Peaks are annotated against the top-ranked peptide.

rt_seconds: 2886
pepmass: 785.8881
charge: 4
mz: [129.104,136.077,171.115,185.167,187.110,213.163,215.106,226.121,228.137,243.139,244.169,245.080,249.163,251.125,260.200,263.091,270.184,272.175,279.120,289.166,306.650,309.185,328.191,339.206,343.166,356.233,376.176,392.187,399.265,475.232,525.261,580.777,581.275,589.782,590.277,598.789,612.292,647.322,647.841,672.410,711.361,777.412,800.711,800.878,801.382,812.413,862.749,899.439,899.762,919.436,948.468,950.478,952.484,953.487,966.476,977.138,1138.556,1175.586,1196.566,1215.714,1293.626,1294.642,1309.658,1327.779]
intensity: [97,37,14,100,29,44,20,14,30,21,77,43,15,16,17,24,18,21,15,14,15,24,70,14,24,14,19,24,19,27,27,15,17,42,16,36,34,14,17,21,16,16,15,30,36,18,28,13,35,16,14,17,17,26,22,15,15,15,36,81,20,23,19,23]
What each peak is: y2 at 289.166 | y4 at 475.232 | y5 at 612.292 | y5^2+ at 306.650 | y6 at 711.361 | y7 at 812.413 | y14^2+ at 800.878 | y21^3+ at 800.711 | y22^2+ at 1293.626 | y22^3+ at 862.749 | b2 at 213.163 | b3 at 328.191 | b8-18 at 966.476 | a2 at 185.167 | internal DVQ at 343.166 | immonium Y at 136.077 | y14^2+ iso1 at 801.382
Proposed sequence: LVDVQWENEEGLKPNYDADLTVHGENR, very likely
PTMs: none | Chemical formula: C136H206N38O48 | Theoretical neutral mass: 3139.4847 Da | Share of listed intensity explained: 32% | Bonds covered: 10 of 26 | Source protein: GTP diphosphokinase (KII88_00940, A0AB35FWK3) | Protein positions: 653-679 | Taxon: Leuconostoc gelidum | Order not fixed by the main ion series: L1-V2, V4-Q5, E7-K13, P14-L20, G24-E25, N26-R27
Another precursor seems to contribute: EGGHTVGAGTVTEIED (2+, m/z 786.37): y2 at 263.091 | y3 at 376.176 | b6 at 581.275 | b13 at 1196.566 | b14 at 1309.658

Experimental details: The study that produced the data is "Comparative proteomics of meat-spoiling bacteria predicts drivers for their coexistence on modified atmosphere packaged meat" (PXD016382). Sample details: material: bacterial cells; medium: meat simulation medium; time: exponential growth phase. The sample was digested using trypsin. The peptide ions were fragmented by HCD; the mass spectrometer was Q Exactive HF-X.